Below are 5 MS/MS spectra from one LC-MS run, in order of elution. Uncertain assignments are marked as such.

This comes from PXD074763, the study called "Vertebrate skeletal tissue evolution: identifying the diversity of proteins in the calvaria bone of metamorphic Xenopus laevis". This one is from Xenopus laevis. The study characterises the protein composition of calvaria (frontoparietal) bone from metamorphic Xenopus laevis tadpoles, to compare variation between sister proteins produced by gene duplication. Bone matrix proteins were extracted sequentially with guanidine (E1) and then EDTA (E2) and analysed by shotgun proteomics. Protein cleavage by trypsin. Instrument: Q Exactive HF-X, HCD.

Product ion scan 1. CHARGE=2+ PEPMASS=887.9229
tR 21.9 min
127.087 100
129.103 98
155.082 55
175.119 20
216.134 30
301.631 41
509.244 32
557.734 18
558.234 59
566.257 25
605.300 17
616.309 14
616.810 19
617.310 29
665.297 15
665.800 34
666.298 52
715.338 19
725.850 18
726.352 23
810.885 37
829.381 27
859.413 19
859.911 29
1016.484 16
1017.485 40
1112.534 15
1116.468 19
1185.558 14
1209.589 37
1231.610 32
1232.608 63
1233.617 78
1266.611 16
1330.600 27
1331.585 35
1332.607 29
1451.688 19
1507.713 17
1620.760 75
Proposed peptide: GPP[Oxidation]GPSGPP[Oxidation]GLGGPP[Oxidation]GESGR
Match confidence: 70%
Peak labels: 127.087 -> a2 | 1620.760 -> y18 | 155.082 -> b2 | 1209.589 -> y13 | 810.885 -> y18(2+) | 859.911 -> y19(2+)+i | 829.381 -> y9 | 566.257 -> b7 | 726.352 -> y16(2+)+i | 175.119 -> y1 | 859.413 -> y19(2+) | 715.338 -> y7 | 725.850 -> y16(2+) | 1507.713 -> y17 | 605.300 -> y13(2+) | 1266.611 -> y14 | 1112.534 -> y12

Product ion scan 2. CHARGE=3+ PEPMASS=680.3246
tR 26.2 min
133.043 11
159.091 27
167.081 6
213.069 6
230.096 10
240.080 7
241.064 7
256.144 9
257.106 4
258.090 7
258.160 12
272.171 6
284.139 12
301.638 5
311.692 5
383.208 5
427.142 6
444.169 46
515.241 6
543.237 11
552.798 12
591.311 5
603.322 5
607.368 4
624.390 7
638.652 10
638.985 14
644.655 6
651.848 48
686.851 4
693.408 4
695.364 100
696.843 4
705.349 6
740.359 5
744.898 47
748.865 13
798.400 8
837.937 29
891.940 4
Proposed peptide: C[Carbamidomethyl]PWVSPTP[Oxidation]AENC[Carbamidomethyl]PVRPR
Match confidence: 20%
Not ruled out: C[Carbamidomethyl]PWVSP[Oxidation]TPAENC[Carbamidomethyl]PVRPR [20%]
Too few site-determining ions to place the modification firmly.
Peak labels, assuming the first: 444.169 -> b3 | 159.091 -> imm. W | 748.865 -> y13(2+) | 543.237 -> b4 | 133.043 -> a1 | 230.096 -> a2 | 798.400 -> y14(2+) | 624.390 -> y5 | 258.090 -> b2 | 240.080 -> b2-H2O | 515.241 -> a4 | 705.349 -> y12(2+) | 272.171 -> y2 | 383.208 -> internal PWV | 740.359 -> y13-NH3(2+) | 607.368 -> y5-NH3

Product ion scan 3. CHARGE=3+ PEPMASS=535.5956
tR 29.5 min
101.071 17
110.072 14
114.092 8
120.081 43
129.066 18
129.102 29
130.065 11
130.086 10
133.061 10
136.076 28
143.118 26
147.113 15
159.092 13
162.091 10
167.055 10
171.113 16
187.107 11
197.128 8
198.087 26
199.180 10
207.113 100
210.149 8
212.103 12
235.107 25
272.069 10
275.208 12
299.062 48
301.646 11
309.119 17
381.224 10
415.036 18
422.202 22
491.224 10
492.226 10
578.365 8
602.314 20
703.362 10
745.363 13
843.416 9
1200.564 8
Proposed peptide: SFAVAHW[Oxidation]STPDDKK
Match confidence: 25%
Not ruled out: SFAVAH[Oxidation]WSTPDDKK [15%]
Too few site-determining ions to place the modification firmly.
Peak labels, assuming the first: 207.113 -> a2 | 120.081 -> imm. F | 129.102 -> y1-H2O | 235.107 -> b2 | 602.314 -> y5 | 147.113 -> y1 | 110.072 -> imm. H | 159.092 -> imm. W | 275.208 -> y2 | 187.107 -> y3-NH3(2+) | 130.086 -> y1-NH3 | 703.362 -> y6 | 1200.564 -> y10

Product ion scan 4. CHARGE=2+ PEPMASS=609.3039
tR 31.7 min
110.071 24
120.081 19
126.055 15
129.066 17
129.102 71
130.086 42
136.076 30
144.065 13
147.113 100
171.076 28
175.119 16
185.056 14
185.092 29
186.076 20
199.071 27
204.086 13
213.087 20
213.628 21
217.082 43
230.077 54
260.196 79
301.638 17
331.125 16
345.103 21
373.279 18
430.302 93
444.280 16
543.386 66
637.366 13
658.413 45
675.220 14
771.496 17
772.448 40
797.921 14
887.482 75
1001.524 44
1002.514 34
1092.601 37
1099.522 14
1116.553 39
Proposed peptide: TN[Deamidated]NDNDIGLLK
Match confidence: 98%
PTMs: deamidation on N2
Chemical formula: C50H84N14O21
Theoretical neutral mass: 1216.5935 Da
Cleavages seen: 10 of 10
Residues the ladder does not order: none
Peak labels: 147.113 -> y1 | 430.302 -> y4 | 260.196 -> y2 | 887.482 -> y8 | 129.102 -> y1-H2O | 543.386 -> y5 | 230.077 -> internal N[Deamidated]N | 658.413 -> y6 | 1001.524 -> y9 | 217.082 -> b2 | 130.086 -> y1-NH3 | 772.448 -> y7 | 1116.553 -> y10 | 199.071 -> b2-H2O | 345.103 -> internal N[Deamidated]ND | 373.279 -> y3 | 331.125 -> b3 | 1099.522 -> y10-NH3 | 675.220 -> b6

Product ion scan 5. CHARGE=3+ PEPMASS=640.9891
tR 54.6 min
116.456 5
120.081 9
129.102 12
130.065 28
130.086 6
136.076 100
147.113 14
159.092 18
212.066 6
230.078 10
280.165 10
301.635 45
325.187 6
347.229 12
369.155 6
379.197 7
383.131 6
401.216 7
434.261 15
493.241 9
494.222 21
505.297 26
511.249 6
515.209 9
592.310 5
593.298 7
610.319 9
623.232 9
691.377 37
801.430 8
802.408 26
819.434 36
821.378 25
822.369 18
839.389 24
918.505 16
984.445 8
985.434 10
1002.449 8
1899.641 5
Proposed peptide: QPVADVNDYVQWASSLK with an M+1 precursor
Match confidence: 99%
PTMs: none
Chemical formula: C86H130N22O28
Theoretical neutral mass: 1918.9425 Da
Cleavages seen: 11 of 16
Residues the ladder does not order: Q1-V3, A4-D5, N7-D8, S15-L16
Peak labels: 136.076 -> imm. Y | 691.377 -> y6 | 819.434 -> y7 | 802.408 -> y7-NH3 | 505.297 -> y5 | 821.378 -> b8-H2O | 839.389 -> b8 | 494.222 -> b5-NH3 | 822.369 -> b8-NH3 | 159.092 -> imm. W | 918.505 -> y8 | 434.261 -> y4 | 147.113 -> y1 | 129.102 -> y1-H2O | 347.229 -> y3 | 230.078 -> internal ND | 985.434 -> b9-NH3 | 493.241 -> b5-H2O | 610.319 -> b6 | 801.430 -> y7-H2O | 1002.449 -> b9 | 984.445 -> b9-H2O | 401.216 -> y7-H2O(2+) | 593.298 -> b6-NH3 | 379.197 -> b4-NH3 | 325.187 -> b3 | 130.086 -> y1-NH3 | 511.249 -> b5 | 592.310 -> b6-H2O